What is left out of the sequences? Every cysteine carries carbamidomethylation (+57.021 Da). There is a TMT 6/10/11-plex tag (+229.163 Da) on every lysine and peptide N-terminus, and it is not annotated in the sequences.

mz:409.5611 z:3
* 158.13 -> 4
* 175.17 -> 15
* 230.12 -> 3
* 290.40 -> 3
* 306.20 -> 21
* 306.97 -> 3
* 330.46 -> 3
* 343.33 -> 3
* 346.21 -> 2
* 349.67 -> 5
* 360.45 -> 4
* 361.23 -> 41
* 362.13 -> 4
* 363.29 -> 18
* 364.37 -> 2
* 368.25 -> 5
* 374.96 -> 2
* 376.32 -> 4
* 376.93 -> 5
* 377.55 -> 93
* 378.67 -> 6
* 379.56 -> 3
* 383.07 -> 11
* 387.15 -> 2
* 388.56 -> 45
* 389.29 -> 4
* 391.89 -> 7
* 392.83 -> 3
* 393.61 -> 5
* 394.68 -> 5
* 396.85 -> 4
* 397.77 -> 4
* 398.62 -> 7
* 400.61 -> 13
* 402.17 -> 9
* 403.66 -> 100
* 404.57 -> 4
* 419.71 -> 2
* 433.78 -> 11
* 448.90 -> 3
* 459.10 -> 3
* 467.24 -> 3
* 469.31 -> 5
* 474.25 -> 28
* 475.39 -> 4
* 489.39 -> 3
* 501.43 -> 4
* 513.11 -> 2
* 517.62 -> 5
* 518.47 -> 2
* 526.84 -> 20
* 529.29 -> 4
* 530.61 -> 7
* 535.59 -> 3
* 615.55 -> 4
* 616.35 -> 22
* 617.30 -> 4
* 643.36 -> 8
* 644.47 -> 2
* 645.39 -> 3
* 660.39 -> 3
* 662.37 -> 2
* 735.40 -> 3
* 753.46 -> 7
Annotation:
ion	m/z
y1	175.17
y3	361.23
y4	474.25
y5^2	306.20
b3	501.43
b4	616.35
b5	753.46
b5^2	377.55
b6^2	433.78
b7^2	469.31
b8^2	526.84
y1-17	158.13
p-18^3	403.66
y3+i	362.13
y4+i	475.39
b4+i	617.30
Potential peptides:
1. TLGDHIADR	confident
Modifications: only the fixed ones
Elemental formula: C49[13C]4H88N15[15N]O17
Calculated monoisotopic mass: 1225.6618 Da
Precursor error: -0.3 ppm
Explained intensity: 60%
Backbone bonds with an ion: 6 of 8
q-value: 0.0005
Source protein: Hect e3 ubiquitin (PAPYR_5611, A0ABQ8UHC6)
Residues: 1692-1700
Protein's organism: Paratrimastix pyriformis
Neutral mass: 1225.661 Da

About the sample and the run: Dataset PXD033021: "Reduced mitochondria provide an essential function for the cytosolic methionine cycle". Sample: Paratrimastix pyriformis. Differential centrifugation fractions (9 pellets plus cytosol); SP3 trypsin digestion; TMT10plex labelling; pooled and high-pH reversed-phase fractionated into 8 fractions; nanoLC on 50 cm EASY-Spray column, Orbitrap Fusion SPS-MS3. Conditions of this sample: material: cells; tmt channels: differential centrifugation subcellular fractions (LOPIT). Peptides were produced with trypsin as the protease. MS/MS on Orbitrap Fusion, fragmentation by CID. Expect fragment mass errors of up to 0.5 m/z.